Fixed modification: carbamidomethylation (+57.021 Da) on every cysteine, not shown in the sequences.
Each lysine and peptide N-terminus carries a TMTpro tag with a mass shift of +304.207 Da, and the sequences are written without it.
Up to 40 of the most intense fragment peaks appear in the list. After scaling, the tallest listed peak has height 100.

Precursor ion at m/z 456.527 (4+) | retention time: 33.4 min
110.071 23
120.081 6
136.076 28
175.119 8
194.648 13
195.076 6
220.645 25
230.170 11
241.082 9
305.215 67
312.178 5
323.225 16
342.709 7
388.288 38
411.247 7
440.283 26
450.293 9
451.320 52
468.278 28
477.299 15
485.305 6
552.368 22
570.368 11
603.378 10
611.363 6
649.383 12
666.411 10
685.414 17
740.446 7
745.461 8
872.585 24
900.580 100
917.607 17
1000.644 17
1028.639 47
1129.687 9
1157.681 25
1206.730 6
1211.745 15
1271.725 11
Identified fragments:
900.58,b2
305.22,cleaved tag
451.32,y1
1028.64,b3
136.08,immonium Y
468.28,b1
440.28,a1
1157.68,b4
872.59,a2
552.37,y2
1000.64,a3
649.38,y3-17
1271.73,b5
666.41,y3
1129.69,a4
Rank 1: YKQENTK
Reliability: 0.99
Lower-ranked matches: none found
Formula: C63[13C]21H138N14[15N]6O23 | Monoisotopic mass: 1822.0770 Da | Explained intensity: 61% | Bonds covered: 6 of 6 | Precursor neutral mass: 1822.079 Da

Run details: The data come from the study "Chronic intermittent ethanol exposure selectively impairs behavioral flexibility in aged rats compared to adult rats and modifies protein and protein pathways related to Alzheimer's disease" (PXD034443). Sample: Rattus norvegicus. Conditions of this sample: material: hippocampus; time: young adult (8 weeks old at start); tmt mix: ethanol gavage and water gavage rats; fraction: 12. Digested with trypsin. Acquisition instrument: Q Exactive HF.